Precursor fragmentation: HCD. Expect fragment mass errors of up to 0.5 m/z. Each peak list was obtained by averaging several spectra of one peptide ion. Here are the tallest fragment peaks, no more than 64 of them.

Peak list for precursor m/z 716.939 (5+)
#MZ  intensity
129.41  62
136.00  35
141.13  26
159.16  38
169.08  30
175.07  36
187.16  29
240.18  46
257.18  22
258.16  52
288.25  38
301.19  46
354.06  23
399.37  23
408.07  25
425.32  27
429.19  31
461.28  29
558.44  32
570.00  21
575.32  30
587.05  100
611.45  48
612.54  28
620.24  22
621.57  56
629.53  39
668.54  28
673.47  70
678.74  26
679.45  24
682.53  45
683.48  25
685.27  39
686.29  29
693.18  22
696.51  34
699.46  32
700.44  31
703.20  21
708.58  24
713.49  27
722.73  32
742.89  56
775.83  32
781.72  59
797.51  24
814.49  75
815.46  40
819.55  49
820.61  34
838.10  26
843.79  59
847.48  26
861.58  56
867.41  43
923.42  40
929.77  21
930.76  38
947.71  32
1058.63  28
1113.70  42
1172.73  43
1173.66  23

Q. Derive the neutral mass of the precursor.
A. 3579.659 Da = 5 × (m/z − 1.00728).

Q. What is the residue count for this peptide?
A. The peptide has 29 residues.

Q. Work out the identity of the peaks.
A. y1+ 175.07, y2+ 288.25, y3+ 425.32, y4+ 611.45, y5+ 682.53, y6+ 819.55, y7+ 947.71, y9+ 1172.73, y9++ 587.05, y14++ 861.58, y19+++ 781.72, y20+++ 843.79, y21+++ 867.41, y23+++ 923.42, b2+ 301.19, b3+ 429.19, b4+ 558.44, b6+ 814.49, b6++ 408.07, b15++ 930.76, W immonium 159.16, y5+ 13C 683.48, b6+ 13C 815.46, y6+ 13C 820.61, y9+ 13C 1173.66

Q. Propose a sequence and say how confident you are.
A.
- YHQEQQPAAWVQQQHDYSPSPQQHAWHLR (prob. 99%)

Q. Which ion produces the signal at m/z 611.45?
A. m/z 611.45, ion y4+, the last 4 residues (WHLR), charge 1+.

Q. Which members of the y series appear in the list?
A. y1, y2, y3, y4, y5, y6, y7, y9, y14, y19, y20, y21 and y23.

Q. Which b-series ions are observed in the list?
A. b2, b3, b4, b6 and b15.